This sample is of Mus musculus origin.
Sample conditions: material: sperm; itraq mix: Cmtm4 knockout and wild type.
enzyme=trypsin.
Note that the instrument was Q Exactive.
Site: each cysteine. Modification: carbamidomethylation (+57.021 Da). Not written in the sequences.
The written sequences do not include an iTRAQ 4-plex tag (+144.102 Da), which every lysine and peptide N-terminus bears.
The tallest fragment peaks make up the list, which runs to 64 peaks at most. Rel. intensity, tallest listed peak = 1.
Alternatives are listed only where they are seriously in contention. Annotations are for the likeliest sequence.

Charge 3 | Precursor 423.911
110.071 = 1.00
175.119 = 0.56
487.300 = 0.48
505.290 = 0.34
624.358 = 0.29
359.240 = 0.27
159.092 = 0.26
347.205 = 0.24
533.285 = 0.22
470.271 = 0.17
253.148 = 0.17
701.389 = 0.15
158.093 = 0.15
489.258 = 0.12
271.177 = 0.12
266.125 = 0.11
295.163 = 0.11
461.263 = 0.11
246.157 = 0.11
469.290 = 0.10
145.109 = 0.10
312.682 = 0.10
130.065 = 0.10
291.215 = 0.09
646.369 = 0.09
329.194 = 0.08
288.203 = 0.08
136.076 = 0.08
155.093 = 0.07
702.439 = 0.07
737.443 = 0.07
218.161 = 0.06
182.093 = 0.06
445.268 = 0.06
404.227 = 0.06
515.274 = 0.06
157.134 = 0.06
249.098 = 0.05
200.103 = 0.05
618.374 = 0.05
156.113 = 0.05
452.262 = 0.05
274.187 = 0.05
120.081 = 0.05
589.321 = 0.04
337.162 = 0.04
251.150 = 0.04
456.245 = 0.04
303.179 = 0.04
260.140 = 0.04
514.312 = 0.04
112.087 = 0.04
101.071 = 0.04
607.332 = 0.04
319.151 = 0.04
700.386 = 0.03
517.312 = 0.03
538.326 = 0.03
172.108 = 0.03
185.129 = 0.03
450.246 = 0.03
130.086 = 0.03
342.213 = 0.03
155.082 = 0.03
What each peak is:
immonium Q 101.071
immonium H 110.071
immonium R-17 112.087
cleaved tag 145.109
int. AL-28 157.134
y1-17 158.093
immonium W 159.092
int. QA-28 172.108
y1 175.119
int. AL 185.129
int. QA 200.103
a1 218.161
b1 246.157
int. LH 251.150
int. HQ 266.125
y2-17 271.177
y2 288.203
y5(2+) 312.682
b2-18 329.194
int. HQA 337.162
y3-17 342.213
b2 347.205
y3 359.240
int. LHQA 450.246
b6(2+) 456.245
y4-18 469.290
y4-17 470.271
y4 487.300
a3 505.290
b3-18 515.274
b3 533.285
y5-17 607.332
a4 618.374
y5 624.358
b4 646.369
y6 737.443
Interpretation: TTWLHQALR, very strong
PTMs: only the fixed ones | Molecular formula: C55[13C]3H92N17[15N]O14 | Monoisotopic mass: 1268.7111 Da | Matched intensity: 75% | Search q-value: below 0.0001 | Protein: C-terminal-binding protein 1 (Ctbp1, O88712) | Protein's organism: Mus musculus